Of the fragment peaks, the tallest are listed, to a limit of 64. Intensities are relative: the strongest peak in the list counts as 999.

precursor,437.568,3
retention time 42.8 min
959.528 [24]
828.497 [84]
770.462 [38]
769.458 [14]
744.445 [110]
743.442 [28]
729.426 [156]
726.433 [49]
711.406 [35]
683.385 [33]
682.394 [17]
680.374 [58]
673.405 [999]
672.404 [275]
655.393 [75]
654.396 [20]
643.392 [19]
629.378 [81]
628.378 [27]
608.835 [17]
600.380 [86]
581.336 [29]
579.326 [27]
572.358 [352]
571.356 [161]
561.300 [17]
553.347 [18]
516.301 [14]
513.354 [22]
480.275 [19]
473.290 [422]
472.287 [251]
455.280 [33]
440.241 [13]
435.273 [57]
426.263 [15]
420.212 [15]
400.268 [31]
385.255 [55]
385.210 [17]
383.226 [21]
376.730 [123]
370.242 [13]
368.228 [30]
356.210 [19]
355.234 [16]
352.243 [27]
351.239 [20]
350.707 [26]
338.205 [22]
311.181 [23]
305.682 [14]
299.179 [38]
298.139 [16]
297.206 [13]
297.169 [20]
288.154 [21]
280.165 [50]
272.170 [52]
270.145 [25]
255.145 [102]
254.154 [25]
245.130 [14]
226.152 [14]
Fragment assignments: {"272.170": "y2 +PR", "400.268": "y3 +K", "513.354": "y4 +L", "600.380": "y5 +S", "729.426": "y6 +E", "828.497": "y7 +V", "959.528": "y8 +M", "480.275": "y8(2+)", "255.145": "y2-NH3", "711.406": "y6-H2O", "356.210": "y6-H2O(2+)"}
Candidates:
  FGFMVESLKPR: highly likely
Explained intensity: 14% | Cleavages seen: 7 of 10 | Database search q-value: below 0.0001 | Precursor neutral mass: 1309.682 Da

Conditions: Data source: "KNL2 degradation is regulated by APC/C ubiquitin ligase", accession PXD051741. Derived from Arabidopsis thaliana. Proteins were cut into peptides with trypsin. The mass spectrometer was maXis.